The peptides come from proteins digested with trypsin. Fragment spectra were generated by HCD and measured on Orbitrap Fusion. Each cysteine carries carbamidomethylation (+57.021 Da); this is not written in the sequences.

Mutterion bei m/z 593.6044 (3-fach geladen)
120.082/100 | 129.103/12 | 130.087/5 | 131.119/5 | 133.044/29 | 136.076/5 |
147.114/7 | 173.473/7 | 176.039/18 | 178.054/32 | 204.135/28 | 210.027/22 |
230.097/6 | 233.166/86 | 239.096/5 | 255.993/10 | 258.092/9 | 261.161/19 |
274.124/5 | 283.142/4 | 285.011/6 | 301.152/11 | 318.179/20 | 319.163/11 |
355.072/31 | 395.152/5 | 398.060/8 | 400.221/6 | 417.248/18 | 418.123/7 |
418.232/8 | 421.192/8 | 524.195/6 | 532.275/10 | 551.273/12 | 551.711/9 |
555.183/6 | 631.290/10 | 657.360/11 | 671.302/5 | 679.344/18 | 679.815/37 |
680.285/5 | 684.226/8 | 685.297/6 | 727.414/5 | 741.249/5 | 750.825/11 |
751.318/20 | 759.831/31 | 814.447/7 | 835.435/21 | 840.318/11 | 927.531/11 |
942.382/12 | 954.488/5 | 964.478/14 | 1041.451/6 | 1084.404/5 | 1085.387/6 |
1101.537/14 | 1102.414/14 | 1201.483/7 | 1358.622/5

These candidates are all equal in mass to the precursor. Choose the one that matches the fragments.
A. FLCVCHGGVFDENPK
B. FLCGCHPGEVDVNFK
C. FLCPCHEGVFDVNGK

Answer: C, FLCPCHEGVFDVNGK. Matched b and y ion counts: 7 for A, 6 for B and 16 for C.

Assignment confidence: high
Identified fragments:
- 120.082: imm F
- 129.103: y1-H2O
- 130.087: y1-NH3
- 133.044: imm C(cam)
- 147.114: y1
- 204.135: y2
- 230.097: CP-CO internal
- 233.166: a2
- 258.092: CP internal
- 261.161: b2
- 274.124: LC internal
- 301.152: y3-NH3
- 318.179: y3
- 395.152: PCH internal
- 400.221: y4-NH3
- 417.248: y4
- 418.123: CPC internal
- 421.192: b3
- 524.195: PCHE internal
- 532.275: y5
- 551.273: y10²⁺
- 555.183: CPCH internal
- 631.290: y11²⁺
- 671.302: y12-NH3²⁺
- 679.344: y6
- 679.815: y12²⁺
- 680.285: PCHEGV internal
- 750.825: y13-H2O²⁺
- 751.318: y13-NH3²⁺
- 759.831: y13²⁺
- 835.435: y8
- 964.478: y9
- 1101.537: y10
- 1358.622: y12